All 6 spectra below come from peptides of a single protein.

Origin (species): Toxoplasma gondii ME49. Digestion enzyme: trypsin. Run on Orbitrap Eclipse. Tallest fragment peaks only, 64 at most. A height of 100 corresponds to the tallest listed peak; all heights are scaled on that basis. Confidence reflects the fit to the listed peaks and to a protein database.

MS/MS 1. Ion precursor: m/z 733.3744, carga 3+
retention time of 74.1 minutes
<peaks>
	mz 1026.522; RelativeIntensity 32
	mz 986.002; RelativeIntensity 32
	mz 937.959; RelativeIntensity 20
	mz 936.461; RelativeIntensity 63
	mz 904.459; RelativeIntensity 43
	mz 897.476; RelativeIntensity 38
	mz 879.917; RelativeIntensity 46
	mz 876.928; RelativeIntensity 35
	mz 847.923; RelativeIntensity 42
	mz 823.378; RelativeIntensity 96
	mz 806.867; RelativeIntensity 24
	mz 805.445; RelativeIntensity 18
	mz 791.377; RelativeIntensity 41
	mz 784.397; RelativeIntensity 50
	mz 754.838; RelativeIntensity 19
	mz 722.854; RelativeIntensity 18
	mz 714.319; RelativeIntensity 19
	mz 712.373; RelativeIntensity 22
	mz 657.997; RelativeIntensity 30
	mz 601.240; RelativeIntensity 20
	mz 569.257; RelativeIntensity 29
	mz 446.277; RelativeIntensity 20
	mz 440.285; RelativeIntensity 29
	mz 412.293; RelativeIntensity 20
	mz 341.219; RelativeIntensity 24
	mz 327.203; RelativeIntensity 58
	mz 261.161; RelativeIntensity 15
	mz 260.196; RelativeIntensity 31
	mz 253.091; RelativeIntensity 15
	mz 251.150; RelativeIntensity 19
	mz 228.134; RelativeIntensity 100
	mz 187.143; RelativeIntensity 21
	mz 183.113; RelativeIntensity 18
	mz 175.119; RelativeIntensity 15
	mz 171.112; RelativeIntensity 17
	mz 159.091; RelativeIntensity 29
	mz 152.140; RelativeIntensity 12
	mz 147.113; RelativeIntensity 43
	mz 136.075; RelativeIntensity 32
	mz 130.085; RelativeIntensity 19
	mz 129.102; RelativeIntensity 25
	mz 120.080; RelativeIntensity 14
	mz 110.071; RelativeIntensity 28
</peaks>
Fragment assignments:
- 110.071: immonium H
- 120.080: immonium F
- 129.102: y1-H2O
- 130.085: y1-NH3
- 147.113: y1
- 159.091: immonium W
- 171.112: internal-AV
- 228.134: b3
- 251.150: internal-LH
- 253.091: internal-HD
- 260.196: y2
- 327.203: b4
- 412.293: a5
- 440.285: b5
- 446.277: y3
- 754.838: y12(2+)
- 791.377: y13-CH4SO(2+)
- 805.445: b8
- 823.378: y13(2+)
- 847.923: y14-CH4SO(2+)
- 876.928: b16(2+)
- 879.917: y14(2+)
- 904.459: y15-CH4SO(2+)
- 936.461: y15(2+)
- 986.002: y16(2+)
- 1026.522: b18(2+)
Peptide: GAVVLLHDQGTHTM(ox)FEWLK
Reliability: 99%
Competing matches: -

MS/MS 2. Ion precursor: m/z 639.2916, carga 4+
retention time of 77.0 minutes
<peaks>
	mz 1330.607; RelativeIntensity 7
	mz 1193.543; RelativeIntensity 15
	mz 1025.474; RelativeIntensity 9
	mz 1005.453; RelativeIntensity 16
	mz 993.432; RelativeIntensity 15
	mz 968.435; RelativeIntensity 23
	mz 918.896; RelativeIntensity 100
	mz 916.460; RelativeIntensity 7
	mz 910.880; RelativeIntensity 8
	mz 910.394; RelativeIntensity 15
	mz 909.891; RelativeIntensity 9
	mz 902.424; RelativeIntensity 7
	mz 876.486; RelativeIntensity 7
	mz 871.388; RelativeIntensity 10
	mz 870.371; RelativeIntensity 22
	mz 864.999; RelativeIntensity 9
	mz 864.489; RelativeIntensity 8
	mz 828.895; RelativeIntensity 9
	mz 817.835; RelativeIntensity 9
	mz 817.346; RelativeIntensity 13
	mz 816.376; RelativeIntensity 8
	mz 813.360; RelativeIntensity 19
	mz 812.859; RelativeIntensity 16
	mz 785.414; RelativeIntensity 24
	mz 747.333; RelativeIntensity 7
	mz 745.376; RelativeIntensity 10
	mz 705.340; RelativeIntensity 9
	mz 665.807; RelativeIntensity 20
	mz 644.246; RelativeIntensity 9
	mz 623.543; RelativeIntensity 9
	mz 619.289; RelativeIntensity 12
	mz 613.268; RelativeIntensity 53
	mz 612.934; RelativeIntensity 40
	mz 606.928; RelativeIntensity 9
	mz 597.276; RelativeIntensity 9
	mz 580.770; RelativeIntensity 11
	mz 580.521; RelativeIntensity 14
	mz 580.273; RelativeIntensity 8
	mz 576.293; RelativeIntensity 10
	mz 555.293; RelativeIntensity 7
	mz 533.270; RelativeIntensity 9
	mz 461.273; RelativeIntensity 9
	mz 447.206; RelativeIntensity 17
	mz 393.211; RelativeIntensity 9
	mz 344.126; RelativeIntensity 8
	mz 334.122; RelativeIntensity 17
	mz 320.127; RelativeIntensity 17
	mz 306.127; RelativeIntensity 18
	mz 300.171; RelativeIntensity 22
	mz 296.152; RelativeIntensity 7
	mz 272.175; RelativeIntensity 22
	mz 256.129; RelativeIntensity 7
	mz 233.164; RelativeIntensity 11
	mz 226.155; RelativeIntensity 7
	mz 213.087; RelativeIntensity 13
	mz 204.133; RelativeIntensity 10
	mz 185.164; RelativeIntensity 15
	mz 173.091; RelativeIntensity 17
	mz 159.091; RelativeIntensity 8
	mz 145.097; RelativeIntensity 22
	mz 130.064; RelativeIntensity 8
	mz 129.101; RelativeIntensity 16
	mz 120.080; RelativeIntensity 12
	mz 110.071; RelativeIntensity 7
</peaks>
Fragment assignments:
- 110.071: immonium H
- 129.101: y1-H2O
- 145.097: a2
- 159.091: immonium W
- 173.091: b2
- 204.133: y2
- 213.087: internal-PD
- 256.129: b3-CH4SO
- 272.175: internal-WL-CO
- 300.171: internal-WL
- 306.127: internal-M(ox)W-CO
- 320.127: b3
- 334.122: internal-M(ox)W
- 344.126: internal-PDM
- 447.206: internal-M(ox)WL
- 461.273: y4
- 555.293: b5-CH4SO
- 576.293: y5
- 597.276: y10(2+)
- 612.934: y15(3+)
- 613.268: y15(3+) 13C
- 619.289: b5
- 644.246: internal-PDMYH
- 665.807: y11(2+)
- 705.340: y6
- 747.333: y12(2+)
- 812.859: y13(2+)
- 813.360: y13(2+) 13C
- 816.376: y7-NH3
- 870.371: y14(2+)
- 909.891: y15-H2O(2+)
- 910.394: y15-NH3(2+)
- 918.896: y15(2+)
- 968.435: y16(2+)
- 993.432: y8
- 1193.543: y10
- 1330.607: y11
Peptide: TAM(ox)WLVPDMYHSLC(cam)QEDKEGK
Reliability: 99%
Competing matches: -

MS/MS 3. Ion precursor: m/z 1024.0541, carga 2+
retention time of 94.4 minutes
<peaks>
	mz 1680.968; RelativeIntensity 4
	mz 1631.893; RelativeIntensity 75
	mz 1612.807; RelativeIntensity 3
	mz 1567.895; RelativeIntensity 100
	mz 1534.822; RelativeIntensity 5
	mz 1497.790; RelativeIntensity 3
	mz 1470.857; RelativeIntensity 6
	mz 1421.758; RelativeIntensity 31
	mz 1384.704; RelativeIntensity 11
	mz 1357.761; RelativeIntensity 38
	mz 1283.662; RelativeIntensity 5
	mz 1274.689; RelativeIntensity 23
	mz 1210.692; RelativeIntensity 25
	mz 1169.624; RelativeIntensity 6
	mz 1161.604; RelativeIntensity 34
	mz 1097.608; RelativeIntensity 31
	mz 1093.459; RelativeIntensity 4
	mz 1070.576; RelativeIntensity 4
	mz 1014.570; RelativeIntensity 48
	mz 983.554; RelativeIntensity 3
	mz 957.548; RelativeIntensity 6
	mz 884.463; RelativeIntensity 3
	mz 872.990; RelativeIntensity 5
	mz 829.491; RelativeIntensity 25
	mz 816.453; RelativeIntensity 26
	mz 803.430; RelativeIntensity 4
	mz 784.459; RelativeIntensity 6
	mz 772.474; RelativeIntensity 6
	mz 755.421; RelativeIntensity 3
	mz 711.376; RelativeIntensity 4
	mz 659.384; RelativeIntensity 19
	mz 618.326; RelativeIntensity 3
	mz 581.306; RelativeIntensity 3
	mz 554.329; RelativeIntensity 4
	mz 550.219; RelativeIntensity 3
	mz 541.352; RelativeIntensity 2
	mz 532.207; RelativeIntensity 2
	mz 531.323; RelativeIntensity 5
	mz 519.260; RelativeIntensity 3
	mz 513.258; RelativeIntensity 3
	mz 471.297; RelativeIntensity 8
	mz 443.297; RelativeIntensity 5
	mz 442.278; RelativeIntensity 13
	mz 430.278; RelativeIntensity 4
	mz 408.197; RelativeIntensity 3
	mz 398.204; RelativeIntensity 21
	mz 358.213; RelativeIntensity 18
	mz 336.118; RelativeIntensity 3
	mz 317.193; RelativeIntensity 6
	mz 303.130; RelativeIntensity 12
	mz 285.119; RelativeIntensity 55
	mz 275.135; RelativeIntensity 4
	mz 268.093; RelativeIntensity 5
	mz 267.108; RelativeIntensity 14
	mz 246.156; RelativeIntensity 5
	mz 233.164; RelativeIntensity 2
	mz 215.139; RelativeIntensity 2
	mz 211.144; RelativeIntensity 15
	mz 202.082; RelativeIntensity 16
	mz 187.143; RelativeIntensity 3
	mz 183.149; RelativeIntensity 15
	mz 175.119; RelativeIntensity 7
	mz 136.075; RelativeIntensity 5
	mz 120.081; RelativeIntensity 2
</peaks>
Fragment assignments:
- 120.081: immonium F
- 175.119: y1
- 183.149: internal-LP-CO
- 187.143: internal-TL-CO
- 202.082: b2
- 211.144: internal-LP
- 215.139: internal-TL
- 246.156: y2
- 275.135: a3
- 285.119: b3-H2O
- 303.130: b3
- 317.193: y3
- 358.213: internal-PIF
- 398.204: b4-H2O
- 408.197: internal-FIM(ox)
- 430.278: y4
- 471.297: internal-LPIF
- 531.323: y5
- 581.306: y12(2+)
- 659.384: y7
- 711.376: y14(2+)
- 772.474: y8
- 816.453: y16(2+)
- 829.491: y9
- 872.990: y17(2+)
- 957.548: y10
- 1014.570: y11
- 1097.608: y12-CH4SO
- 1161.604: y12
- 1210.692: y13-CH4SO
- 1274.689: y13
- 1357.761: y14-CH4SO
- 1421.758: y14
- 1567.895: y16-CH4SO
- 1631.893: y16
Peptide: NSTLPIFIM(ox)GQGLGATIAAR
Reliability: 99%
Competing matches: -

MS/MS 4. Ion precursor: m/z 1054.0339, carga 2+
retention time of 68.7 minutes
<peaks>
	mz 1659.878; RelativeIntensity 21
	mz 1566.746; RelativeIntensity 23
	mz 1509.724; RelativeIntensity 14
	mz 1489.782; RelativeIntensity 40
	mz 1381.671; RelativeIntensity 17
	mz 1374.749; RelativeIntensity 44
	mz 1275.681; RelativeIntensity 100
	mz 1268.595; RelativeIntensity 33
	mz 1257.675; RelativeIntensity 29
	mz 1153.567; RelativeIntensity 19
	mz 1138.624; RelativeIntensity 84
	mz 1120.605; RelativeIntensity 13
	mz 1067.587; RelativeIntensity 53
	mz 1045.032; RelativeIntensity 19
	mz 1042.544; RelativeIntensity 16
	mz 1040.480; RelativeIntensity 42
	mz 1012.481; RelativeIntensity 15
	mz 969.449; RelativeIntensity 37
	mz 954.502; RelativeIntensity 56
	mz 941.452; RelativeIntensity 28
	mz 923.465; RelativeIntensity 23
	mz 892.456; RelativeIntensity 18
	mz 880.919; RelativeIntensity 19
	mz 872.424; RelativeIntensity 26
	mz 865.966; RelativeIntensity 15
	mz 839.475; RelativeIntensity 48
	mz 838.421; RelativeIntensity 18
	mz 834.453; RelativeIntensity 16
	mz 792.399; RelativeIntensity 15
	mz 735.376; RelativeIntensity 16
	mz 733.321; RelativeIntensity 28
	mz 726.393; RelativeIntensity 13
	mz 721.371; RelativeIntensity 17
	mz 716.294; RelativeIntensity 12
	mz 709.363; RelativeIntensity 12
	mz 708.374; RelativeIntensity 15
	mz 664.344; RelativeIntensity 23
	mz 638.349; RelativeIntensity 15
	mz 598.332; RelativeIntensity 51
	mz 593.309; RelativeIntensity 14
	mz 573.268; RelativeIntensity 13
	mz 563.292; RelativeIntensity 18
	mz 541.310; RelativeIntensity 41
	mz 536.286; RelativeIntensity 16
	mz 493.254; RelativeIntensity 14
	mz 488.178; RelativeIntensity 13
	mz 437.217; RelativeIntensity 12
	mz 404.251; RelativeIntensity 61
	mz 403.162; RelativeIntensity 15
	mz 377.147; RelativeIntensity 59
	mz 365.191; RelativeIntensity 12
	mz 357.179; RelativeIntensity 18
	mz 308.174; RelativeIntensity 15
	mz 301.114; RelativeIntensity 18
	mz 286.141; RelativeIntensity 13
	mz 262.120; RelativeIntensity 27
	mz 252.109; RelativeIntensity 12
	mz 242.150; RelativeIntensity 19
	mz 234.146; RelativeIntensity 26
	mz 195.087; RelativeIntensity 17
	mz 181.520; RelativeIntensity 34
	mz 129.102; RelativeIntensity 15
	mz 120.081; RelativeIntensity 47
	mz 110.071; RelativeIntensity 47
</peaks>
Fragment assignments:
- 110.071: immonium H
- 120.081: immonium F
- 129.102: y1-H2O
- 195.087: internal-GH
- 234.146: y2
- 242.150: internal-LQ
- 252.109: internal-GHG
- 262.120: b2
- 286.141: internal-GLD
- 301.114: internal-NDA
- 308.174: internal-VHA
- 357.179: internal-DLQ
- 365.191: internal-GHGL
- 377.147: b3
- 404.251: y4
- 437.217: internal-HAID
- 488.178: b5-NH3
- 541.310: y5
- 598.332: y6
- 638.349: y12(2+)
- 708.374: y7-H2O
- 709.363: y7-NH3
- 716.294: b7-NH3
- 726.393: y7
- 733.321: b7
- 839.475: y8
- 865.966: y17(2+)
- 880.919: b17(2+)
- 941.452: a9
- 954.502: y9
- 969.449: b9
- 1012.481: a10
- 1040.480: b10
- 1045.032: precursor-H2O(2+)
- 1067.587: y10
- 1120.605: y11-H2O
- 1138.624: y11
- 1153.567: b11
- 1257.675: y12-H2O
- 1268.595: b12
- 1275.681: y12
- 1374.749: y13
- 1381.671: b13
- 1489.782: y14
- 1509.724: b14
- 1566.746: b15
- 1659.878: y16
Peptide: FNDAGLDVHAIDLQGHGLSK
Reliability: 99%
Competing matches: -

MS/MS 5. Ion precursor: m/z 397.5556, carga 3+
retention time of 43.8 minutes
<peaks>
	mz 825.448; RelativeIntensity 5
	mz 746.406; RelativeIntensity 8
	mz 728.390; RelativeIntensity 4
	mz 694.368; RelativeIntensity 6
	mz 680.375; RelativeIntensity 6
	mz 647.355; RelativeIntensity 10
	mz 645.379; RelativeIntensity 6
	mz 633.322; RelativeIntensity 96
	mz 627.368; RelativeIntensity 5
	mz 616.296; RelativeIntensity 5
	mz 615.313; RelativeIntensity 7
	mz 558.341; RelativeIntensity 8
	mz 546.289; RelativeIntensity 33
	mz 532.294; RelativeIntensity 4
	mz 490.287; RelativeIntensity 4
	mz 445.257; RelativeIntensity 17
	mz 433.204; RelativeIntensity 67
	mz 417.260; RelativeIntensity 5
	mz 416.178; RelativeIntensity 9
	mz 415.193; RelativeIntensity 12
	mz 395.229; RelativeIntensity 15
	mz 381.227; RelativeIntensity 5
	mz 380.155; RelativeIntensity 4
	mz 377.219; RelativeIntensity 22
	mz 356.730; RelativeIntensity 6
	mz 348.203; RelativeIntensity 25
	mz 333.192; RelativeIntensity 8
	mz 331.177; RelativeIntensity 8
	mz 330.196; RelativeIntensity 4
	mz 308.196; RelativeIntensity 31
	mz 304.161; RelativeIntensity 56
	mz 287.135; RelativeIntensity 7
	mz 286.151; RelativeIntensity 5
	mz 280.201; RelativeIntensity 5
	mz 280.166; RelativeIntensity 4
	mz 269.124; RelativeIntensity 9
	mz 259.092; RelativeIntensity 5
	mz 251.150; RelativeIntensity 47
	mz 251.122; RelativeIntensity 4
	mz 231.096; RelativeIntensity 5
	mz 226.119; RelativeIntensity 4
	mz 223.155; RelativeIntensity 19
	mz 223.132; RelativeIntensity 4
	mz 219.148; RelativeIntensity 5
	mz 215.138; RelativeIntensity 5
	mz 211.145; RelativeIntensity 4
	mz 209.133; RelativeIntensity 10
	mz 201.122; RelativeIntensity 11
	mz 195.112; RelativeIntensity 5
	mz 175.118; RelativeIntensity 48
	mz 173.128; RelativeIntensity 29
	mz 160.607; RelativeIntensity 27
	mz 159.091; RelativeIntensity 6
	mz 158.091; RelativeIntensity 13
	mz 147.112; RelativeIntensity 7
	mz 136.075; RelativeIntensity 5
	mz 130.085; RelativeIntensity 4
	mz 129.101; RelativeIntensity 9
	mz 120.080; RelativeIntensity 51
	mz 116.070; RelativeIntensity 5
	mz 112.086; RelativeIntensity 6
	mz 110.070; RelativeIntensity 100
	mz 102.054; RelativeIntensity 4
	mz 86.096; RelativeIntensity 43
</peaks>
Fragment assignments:
- 86.096: immonium L/I
- 102.054: immonium E
- 110.070: immonium H
- 112.086: immonium R-NH3
- 158.091: y1-NH3
- 173.128: internal-LS-CO
- 175.118: y1
- 195.112: internal-PP
- 201.122: internal-LS
- 211.145: internal-LP
- 223.132: b4(2+)
- 223.155: a2
- 231.096: internal-EE-CO
- 251.150: b2
- 259.092: internal-EE
- 286.151: y2-H2O
- 287.135: y2-NH3
- 304.161: y2
- 308.196: internal-LPP
- 330.196: b3-H2O
- 348.203: b3
- 395.229: internal-PPLS
- 415.193: y3-H2O
- 416.178: y3-NH3
- 417.260: a4
- 433.204: y3
- 445.257: b4
- 546.289: y4
- 558.341: b5
- 615.313: y5-H2O
- 616.296: y5-NH3
- 627.368: b6-H2O
- 633.322: y5
- 645.379: b6
- 728.390: y6-H2O
- 746.406: y6
- 825.448: y7-H2O
Peptide: HLPPLSIEER
Reliability: 99%
Competing matches: -

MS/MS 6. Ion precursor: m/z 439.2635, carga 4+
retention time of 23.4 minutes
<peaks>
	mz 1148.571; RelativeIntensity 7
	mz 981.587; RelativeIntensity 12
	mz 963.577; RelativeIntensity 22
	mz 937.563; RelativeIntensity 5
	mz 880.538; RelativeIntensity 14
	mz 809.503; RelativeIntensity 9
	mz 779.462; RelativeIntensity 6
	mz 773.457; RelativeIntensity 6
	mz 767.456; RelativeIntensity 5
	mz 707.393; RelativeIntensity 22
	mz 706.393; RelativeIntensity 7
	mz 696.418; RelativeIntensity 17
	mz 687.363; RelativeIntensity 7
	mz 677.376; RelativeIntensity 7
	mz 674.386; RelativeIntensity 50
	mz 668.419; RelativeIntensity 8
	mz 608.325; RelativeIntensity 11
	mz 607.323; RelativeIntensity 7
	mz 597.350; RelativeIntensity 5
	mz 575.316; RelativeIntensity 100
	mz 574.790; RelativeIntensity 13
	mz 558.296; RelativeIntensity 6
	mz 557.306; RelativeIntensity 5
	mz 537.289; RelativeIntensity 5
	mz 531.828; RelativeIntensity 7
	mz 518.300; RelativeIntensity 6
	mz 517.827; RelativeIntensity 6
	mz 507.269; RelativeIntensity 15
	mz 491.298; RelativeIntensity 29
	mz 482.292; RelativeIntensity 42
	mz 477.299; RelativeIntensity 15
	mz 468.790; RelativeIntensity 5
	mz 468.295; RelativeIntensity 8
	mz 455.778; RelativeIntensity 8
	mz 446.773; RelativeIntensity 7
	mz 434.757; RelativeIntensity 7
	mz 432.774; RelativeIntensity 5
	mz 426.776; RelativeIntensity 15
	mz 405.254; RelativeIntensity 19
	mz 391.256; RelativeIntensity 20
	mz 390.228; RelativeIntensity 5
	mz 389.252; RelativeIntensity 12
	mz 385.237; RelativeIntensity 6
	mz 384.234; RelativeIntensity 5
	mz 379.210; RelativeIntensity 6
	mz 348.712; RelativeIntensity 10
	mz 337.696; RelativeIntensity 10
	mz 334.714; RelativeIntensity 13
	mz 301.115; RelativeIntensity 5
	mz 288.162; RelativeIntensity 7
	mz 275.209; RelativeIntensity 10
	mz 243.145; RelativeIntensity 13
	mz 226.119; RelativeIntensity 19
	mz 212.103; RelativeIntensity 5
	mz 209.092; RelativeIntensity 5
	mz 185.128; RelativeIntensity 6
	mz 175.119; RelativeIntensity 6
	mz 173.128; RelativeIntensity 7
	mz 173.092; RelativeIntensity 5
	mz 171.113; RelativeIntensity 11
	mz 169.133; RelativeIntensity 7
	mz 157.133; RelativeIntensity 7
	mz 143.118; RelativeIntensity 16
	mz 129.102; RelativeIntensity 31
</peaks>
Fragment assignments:
- 129.102: y1-H2O
- 157.133: internal-LA-CO
- 173.092: internal-AT
- 185.128: internal-LA
- 212.103: internal-PN
- 243.145: internal-NK
- 275.209: y2
- 288.162: y5(2+)
- 301.115: internal-GEN
- 337.696: y6(2+)
- 348.712: b6(2+)
- 389.252: y3
- 405.254: b7(2+)
- 434.757: precursor-H2O(4+)
- 482.292: b9-H2O(2+)
- 491.298: b9(2+)
- 518.300: y4
- 531.828: b10-H2O(2+)
- 557.306: y5-H2O
- 575.316: y5
- 597.350: b5
- 668.419: a6
- 674.386: y6
- 696.418: b6
- 773.457: y7
- 809.503: b7
- 880.538: b8
- 963.577: b9-H2O
- 981.587: b9
Peptide: TKRPNVLATVVGENKK
Reliability: 99%
Competing matches: -

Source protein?
Serine aminopeptidase S33 domain-containing protein (TGME49_286580, S8F5C0).

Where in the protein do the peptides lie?
GAVVLLHDQGTHTMFEWLK (82-100), HLPPLSIEER (101-110), FNDAGLDVHAIDLQGHGLSK (144-163), NSTLPIFIMGQGLGATIAAR (193-212), TKRPNVLATVVGENKK (428-443), TAMWLVPDMYHSLCQEDKEGK (897-917).

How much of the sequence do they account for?
11% of the sequence (106 out of 955 residues).